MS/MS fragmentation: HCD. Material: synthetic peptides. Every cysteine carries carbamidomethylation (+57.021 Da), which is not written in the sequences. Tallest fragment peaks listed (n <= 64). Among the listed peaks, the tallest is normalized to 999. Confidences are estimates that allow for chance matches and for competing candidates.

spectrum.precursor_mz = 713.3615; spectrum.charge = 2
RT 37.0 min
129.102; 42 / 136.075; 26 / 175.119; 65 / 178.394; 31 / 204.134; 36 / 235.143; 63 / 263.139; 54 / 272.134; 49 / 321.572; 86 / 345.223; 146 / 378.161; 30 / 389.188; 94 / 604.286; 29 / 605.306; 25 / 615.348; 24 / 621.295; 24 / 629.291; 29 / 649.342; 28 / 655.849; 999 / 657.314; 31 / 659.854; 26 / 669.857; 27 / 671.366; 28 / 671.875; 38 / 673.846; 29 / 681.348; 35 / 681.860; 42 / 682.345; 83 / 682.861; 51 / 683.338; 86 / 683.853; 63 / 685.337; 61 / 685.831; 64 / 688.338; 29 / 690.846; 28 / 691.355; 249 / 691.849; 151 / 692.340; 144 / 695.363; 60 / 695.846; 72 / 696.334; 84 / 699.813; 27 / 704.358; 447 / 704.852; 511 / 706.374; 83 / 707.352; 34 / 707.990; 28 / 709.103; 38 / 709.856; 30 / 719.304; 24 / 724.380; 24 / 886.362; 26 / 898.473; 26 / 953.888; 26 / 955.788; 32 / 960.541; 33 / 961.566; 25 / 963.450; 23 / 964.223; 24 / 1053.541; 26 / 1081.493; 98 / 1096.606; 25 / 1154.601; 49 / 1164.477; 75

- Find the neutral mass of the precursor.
  Result 1424.708 Da; calc: (m/z − 1.00728) × 2.

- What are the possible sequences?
  DRTFTVTMEGLR
How sure: almost certain
Could also be: nothing close

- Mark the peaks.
  y1 (175.12), b2 (272.13), y3 (345.22), y5 (605.31), b5 (621.30), y11++ (655.85), y6-H2O (688.34), precursor-H2O++ (704.36), precursor-NH3++ (704.85), y9 (1053.54), b9 (1081.49), y10 (1154.60)

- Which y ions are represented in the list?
  y1, y3, y5, y9, y10 and y11.

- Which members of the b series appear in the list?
  b2, b5 and b9.